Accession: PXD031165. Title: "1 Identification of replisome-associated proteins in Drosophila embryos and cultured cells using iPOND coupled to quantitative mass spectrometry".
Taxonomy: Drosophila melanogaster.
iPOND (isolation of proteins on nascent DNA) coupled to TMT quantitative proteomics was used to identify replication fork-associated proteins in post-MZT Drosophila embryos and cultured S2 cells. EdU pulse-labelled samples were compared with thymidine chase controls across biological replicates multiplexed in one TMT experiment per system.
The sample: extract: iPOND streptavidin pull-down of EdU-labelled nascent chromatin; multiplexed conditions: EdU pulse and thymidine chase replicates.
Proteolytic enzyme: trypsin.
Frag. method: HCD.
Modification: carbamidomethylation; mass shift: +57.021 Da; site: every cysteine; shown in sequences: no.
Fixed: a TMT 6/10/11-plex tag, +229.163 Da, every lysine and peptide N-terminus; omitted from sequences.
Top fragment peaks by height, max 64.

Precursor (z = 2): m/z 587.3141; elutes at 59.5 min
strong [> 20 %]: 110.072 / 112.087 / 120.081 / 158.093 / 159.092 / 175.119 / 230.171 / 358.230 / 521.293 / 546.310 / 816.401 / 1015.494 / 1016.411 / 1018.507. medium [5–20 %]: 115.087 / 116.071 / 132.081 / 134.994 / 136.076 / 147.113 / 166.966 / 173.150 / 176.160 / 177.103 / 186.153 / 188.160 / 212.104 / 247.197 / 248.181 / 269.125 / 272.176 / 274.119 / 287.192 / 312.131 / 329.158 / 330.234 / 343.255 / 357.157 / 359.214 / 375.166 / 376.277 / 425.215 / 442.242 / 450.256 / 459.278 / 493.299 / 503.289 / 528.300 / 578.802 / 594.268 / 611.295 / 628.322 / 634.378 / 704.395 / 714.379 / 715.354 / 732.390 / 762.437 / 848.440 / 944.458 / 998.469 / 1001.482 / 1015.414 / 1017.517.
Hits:
1. QTSWLD[Dehydrated]GR - leaning, 80%
2. QTSWLGD[Dehydrated]R - doubtful, 5%
These differ by one swap of neighbours.
Precursor neutral mass: 1172.614 Da
Peak labels under the best match: 175.119: y1 | 329.158: y3 | 442.242: y4 | 628.322: y5 | 715.354: y6 | 816.401: y7 | 358.230: b1 | 459.278: b2 | 546.310: b3 | 732.390: b4 | 158.093: y1-NH3 | 312.131: y3-NH3 | 425.215: y4-NH3 | 611.295: y5-NH3 | 528.300: b3-H2O | 714.379: b4-H2O | 330.234: a1 | 704.395: a4 | 578.802: parent-NH3 2+ | 357.157: int(TSW-H2O) | 375.166: int(TSW) | 112.087: Imm-R-NH3 | 159.092: Imm-W | 230.171: intact tag